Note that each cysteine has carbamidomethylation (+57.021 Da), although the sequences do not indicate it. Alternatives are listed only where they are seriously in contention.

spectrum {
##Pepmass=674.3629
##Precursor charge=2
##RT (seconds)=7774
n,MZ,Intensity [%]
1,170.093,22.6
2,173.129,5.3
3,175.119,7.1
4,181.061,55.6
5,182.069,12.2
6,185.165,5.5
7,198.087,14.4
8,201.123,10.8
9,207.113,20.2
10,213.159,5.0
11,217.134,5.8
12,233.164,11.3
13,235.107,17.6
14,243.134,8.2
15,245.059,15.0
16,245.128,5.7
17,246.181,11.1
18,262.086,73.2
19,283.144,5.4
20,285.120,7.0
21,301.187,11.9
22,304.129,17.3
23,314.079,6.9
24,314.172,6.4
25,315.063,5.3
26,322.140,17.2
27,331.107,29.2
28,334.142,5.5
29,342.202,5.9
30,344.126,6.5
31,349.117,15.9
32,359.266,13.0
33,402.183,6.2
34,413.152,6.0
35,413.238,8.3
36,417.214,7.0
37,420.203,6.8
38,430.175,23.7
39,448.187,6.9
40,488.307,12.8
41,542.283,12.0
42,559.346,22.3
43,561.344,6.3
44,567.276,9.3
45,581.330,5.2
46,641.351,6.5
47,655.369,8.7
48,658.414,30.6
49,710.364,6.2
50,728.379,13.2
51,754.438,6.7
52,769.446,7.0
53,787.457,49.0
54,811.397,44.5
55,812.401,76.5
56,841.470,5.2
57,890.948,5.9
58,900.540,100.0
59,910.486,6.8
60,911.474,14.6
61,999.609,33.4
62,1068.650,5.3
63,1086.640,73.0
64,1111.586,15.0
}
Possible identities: {"NM(+15.99)SVLEVAELVK": "99%"}
Modifications: oxidation on M2
Chemical formula: C58H102N14O20S
Theoretical neutral mass: 1346.7116 Da
Precursor mass error: -0.2 ppm
Explained intensity: 53%
Backbone bonds with an ion: 9 of 11
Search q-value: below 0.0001
Protein match: Large ribosomal subunit protein bL12 (rplL, P0A466)
Precursor neutral mass: 1346.711 Da
Explained peaks:
185.165	internal-VL-CO
198.087	b(2)-CH4SO
213.159	internal-VL
243.134	internal-LE
245.059	b(2)-NH3
246.181	y(2)
262.086	b(2)
285.120	b(3)-CH4SO
314.172	internal-AEL
331.107	b(3)-H2O
334.142	internal-M(+15.99)SV
342.202	internal-VLE
349.117	b(3)
359.266	y(3)
413.238	internal-LEVA
430.175	b(4)-H2O
448.187	b(4)
488.307	y(4)
559.346	y(5)
658.414	y(6)
769.446	y(7)-H2O
787.457	y(7)
900.540	y(8)
999.609	y(9)
1086.640	y(10)

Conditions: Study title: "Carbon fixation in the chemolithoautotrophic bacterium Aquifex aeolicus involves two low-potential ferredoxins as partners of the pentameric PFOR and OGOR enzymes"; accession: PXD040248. Source organism: Aquifex aeolicus. Sample conditions: strain: VF5; material: cells; medium: SME mineral medium with thiosulfate under H2/CO2; time: late exponential phase; extract: total protein extract (5% SDS), S-Trap digestion. enzyme=trypsin. Instrument: Q Exactive; fragmentation: HCD.